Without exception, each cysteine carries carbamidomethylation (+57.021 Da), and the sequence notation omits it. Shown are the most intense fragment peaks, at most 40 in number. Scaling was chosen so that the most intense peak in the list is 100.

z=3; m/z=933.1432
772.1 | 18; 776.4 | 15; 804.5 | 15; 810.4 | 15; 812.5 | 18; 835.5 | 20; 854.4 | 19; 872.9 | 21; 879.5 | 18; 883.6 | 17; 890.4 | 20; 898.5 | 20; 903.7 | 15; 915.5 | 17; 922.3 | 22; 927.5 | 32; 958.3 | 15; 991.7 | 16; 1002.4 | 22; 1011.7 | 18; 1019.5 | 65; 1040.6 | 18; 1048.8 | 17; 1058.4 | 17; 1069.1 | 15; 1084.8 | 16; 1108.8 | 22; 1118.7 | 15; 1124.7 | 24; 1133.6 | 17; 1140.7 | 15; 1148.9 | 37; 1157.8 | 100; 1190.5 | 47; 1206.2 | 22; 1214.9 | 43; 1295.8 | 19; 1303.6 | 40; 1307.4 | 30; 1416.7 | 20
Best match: ALGQNPTNSEIKKILGNPSNEEMNAK (99%)
Molecular formula: C117H197N35O42S | Monoisotopic mass: 2796.4076 Da | Share of listed intensity explained: 49% | Bonds covered: 12 of 25 | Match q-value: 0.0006 | Protein: Calglandulin (MYL1, A0A6J0SRC1) | Residues: 76-101 | Protein's organism: Pogona vitticeps
Identified fragments: y21++ = 1157.8, y9 = 1019.5, y11 = 1190.5, y22++ = 1214.9, y12 = 1303.6, y24++ = 1307.4, y8 = 922.3, y9-NH3 = 1002.4, y13 = 1416.7, y7 = 835.5, y10 = 1133.6, y19++ = 1058.4, b15++ = 804.5, y17++ = 958.3

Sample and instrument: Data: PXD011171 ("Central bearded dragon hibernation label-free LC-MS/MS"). The sample was taken from Pogona vitticeps. The protein sample was treated with trypsin for digestion. Acquisition was done on Orbitrap Fusion Lumos. Expect fragment mass errors of up to 0.5 m/z.